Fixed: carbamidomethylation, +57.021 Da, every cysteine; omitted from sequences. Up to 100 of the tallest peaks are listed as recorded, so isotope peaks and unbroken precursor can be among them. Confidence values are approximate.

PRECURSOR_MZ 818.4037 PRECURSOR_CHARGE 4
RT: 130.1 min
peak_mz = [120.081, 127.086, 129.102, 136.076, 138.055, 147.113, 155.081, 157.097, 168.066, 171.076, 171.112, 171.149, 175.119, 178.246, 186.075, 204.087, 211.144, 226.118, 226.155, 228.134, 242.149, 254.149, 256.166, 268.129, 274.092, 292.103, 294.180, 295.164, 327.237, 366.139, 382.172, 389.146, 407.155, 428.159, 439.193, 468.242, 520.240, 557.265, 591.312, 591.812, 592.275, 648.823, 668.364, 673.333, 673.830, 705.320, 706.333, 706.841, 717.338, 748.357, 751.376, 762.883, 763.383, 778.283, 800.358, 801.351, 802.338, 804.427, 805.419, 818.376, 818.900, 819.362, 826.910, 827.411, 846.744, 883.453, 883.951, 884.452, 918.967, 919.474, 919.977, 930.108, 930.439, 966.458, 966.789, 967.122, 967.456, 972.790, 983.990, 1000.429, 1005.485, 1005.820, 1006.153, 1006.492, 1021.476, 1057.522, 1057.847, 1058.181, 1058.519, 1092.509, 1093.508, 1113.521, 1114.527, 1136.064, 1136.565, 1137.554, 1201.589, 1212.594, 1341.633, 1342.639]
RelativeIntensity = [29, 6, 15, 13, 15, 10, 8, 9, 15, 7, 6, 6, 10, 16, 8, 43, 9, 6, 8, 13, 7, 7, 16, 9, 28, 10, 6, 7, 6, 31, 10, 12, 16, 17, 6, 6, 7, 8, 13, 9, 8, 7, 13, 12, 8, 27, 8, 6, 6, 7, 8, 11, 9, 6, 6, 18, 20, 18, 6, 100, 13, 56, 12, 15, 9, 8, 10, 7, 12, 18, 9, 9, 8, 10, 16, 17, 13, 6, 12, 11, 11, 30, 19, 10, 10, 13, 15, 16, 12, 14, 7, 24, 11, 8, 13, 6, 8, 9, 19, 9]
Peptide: VGVVQYSHEGTFEAIQ[+0.9840]LDDERIDSLSSFK, 0.85; alternatively VGVVQYSHEGTFEAIQLDDERIDSLSSFK selected as M+1, 0.10
A deamidated peptide is hard to tell from a heavier isotope of the unmodified one.
Modified residues: deamidation on Q16
Elemental formula: C144H220N36O51
Calculated monoisotopic mass: 3269.5728 Da
Bond coverage: 18 of 28
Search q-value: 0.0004
Organism: Homo sapiens
Measured neutral mass: 3269.586 Da
Order not fixed by the main ion series: V1-G2, V4-Q5, Y6-S7, H8-E9, G10-T11, E20-D23, S24-L25
Assignments for the first candidate: 120.081: immonium F; 129.102: a2; 136.076: immonium Y; 147.113: y1; 157.097: b2; 226.118: y4-NH3^2; 256.166: b3; 294.180: y2; 468.242: y4; 520.240: b10-NH3^2; 591.312: y10^2; 591.812: y10^2 13C; 648.823: y11^2; 668.364: y6; 706.333: y12^2; 706.841: y12^2 13C; 717.338: b13^2; 762.883: y13^2; 763.383: y13^2 13C; 827.411: y14^2; 846.744: y22^3; 883.951: y15^2; 884.452: y15^2 13C; 919.474: y16^2; 919.977: y16^2 13C; 930.108: y24^3; 930.439: y24^3 13C; 983.990: y17^2; 1005.820: y26^3; 1006.153: y26^3 13C; 1006.492: y26^3 13C2; 1057.522: y18^2; 1136.565: y20^2

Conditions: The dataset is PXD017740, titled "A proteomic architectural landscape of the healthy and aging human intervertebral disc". Derived from Homo sapiens. Sample conditions: material: intervertebral disc; extract: 4M guanidine hydrochloride extract, tryptic peptides; fraction: high pH reversed-phase fraction 2. The enzyme used for digestion was trypsin. Acquisition details: instrument Orbitrap Fusion Lumos, fragmentation HCD.